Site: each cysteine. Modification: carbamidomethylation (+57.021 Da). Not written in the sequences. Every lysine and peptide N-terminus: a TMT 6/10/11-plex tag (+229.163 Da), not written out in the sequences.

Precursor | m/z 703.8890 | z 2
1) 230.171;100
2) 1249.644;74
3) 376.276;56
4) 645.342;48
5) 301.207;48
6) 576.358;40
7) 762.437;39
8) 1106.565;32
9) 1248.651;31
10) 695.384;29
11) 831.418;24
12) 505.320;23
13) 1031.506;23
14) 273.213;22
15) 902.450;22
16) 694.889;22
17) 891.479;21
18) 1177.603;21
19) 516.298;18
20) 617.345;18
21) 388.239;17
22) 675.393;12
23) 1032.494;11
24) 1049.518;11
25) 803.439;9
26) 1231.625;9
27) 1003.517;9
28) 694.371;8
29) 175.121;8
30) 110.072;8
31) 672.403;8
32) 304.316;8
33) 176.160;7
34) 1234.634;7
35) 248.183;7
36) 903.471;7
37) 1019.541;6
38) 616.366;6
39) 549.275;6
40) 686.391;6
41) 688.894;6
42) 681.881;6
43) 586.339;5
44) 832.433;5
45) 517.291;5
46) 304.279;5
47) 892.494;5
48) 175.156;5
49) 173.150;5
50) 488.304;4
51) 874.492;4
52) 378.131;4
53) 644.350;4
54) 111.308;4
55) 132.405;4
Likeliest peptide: ASQEWAEK
Confidence: 0.99
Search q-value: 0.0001; Protein: Nuclear mitotic apparatus protein 1 (Numa1, F1LW91); Location: 349-356; Species: Rattus norvegicus; Precursor neutral mass: 1405.763 Da; Order not shown by the fragments: none
Peak identities: [(230.171, "whole tag"), (273.213, "a1"), (301.207, "b1"), (376.276, "y1"), (388.239, "b2"), (488.304, "a3"), (505.320, "y2"), (516.298, "b3"), (576.358, "y3"), (617.345, "a4"), (645.342, "b4"), (694.889, "parent-18^2+"), (695.384, "parent-17^2+"), (762.437, "y4"), (831.418, "b5"), (891.479, "y5"), (902.450, "b6"), (1019.541, "y6"), (1031.506, "b7"), (1106.565, "y7")]

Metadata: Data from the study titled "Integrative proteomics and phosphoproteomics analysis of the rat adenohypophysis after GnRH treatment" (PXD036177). Material from Rattus norvegicus was analysed. The digesting enzyme was trypsin. Spectra from Q Exactive HF, fragmentation method HCD.